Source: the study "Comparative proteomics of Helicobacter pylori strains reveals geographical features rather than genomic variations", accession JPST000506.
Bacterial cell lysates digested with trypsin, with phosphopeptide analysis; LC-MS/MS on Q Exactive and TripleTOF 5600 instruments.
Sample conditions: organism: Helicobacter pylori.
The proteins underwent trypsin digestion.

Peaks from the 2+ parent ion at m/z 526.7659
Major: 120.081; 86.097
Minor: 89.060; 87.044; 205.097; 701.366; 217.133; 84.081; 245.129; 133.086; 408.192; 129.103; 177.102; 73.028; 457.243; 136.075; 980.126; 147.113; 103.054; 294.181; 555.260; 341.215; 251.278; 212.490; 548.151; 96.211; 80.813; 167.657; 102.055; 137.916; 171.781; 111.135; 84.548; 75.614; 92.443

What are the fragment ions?
  84.08 Imm-K-NH3
  120.08 Imm-F
  129.10 y1-H2O
  136.08 Imm-Y
  147.11 y1
  177.10 a2
  205.10 b2
  217.13 int(FP-CO)
  245.13 int(FP)
  294.18 y2
  408.19 int(PFY)
  457.24 y3
  555.26 int(FPFY)
  701.37 y5

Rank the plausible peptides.
FGFPFYFK (98%)

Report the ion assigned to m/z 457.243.
m/z 457.243 = y3; the last 3 residues (YFK), charge 1+.

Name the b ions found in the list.
b2.

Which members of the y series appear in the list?
y1, y2, y3 and y5.

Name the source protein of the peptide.
DUF1523 family protein (B0X41_00170, A0AB36KG69, Helicobacter pylori), residues 89 to 96; number of other genes with the same peptide: 22.